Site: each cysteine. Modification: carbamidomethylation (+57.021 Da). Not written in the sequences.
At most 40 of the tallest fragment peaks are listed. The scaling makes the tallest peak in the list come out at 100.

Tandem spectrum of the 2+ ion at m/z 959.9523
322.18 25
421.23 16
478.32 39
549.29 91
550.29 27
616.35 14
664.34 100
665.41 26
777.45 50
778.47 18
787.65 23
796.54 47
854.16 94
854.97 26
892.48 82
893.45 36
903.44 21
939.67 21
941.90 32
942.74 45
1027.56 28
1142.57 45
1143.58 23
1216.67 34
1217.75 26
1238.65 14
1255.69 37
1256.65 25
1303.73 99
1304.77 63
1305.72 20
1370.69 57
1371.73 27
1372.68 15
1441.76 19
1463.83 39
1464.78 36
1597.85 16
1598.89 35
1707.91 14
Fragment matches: y2 (322.18), y3 (421.23), y4 (478.32), y5 (549.29), y5 isotope (550.29), b5 (616.35), y6 (664.34), y6 isotope (665.41), y7 (777.45), y7 isotope (778.47), y15-18^2 (787.65), y15^2 (796.54), y16^2 (854.16), y8 (892.48), y8 isotope (893.45), y17^2 (903.44), b10 (1027.56), b11 (1142.57), b11 isotope (1143.58), y12 (1216.67), y12 isotope (1217.75), b12-17 (1238.65), b12 (1255.69), b12 isotope (1256.65), y13 (1303.73), y13 isotope (1304.77), b13 (1370.69), b13 isotope (1371.73), b14 (1441.76), y14 (1463.83), y14 isotope (1464.78), b16 (1597.85)
Suggested sequence: IVDQCSN[Ammonia-loss]GGLDLDAGVFR, 0.70

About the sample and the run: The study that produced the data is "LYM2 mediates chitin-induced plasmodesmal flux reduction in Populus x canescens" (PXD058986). The sample was taken from Populus tremula x Populus alba. Conditions of this sample: strain: INRA 717-1B4; material: leaf; extract: chitin bead affinity pull-down, SDS-PAGE gel slice in-gel tryptic digest. Digest: trypsin. Spectrometer: LTQ Orbitrap Velos. The fragment scans are low resolution (about ±0.5 m/z).